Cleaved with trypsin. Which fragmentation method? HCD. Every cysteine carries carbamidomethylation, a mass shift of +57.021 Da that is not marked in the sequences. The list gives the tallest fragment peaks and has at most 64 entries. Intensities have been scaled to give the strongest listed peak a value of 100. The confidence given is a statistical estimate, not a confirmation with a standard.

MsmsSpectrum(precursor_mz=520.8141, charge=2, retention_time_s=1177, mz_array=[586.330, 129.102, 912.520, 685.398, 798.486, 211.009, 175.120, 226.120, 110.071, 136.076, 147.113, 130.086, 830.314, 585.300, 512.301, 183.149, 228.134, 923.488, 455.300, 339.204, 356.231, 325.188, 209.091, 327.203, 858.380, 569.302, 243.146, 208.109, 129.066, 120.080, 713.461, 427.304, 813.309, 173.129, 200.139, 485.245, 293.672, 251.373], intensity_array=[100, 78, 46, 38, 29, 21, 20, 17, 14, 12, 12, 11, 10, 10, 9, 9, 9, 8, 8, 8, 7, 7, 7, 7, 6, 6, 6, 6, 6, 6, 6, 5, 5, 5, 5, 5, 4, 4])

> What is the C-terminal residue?
It is arginine (R).

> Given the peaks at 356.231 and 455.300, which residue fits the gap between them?
The distance between the peaks is 99.069, which fits the residue mass of valine (V), 99.068.

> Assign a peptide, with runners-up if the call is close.
KNIVPQVSR 0.99

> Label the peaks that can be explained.
586.330 y5 | 912.520 y8 | 685.398 y6 | 798.486 y7 | 175.120 y1 | 226.120 b2-NH3 | 512.301 prec-NH3(2+) | 228.134 int. NI | 455.300 b4 | 339.204 b3-NH3 | 356.231 b3 | 325.188 int. VPQ | 327.203 int. NIV | 569.302 y5-NH3 | 243.146 b2 | 427.304 a4 | 200.139 int. NI-CO | 293.672 y5(2+)

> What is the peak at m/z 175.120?
Peak m/z 175.120 -> y1: the last residue (R), charge 1+.

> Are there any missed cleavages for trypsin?
The count is 1, after K1.

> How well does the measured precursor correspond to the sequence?
The error is -0.2 ppm, given a calculated m/z of 520.8142.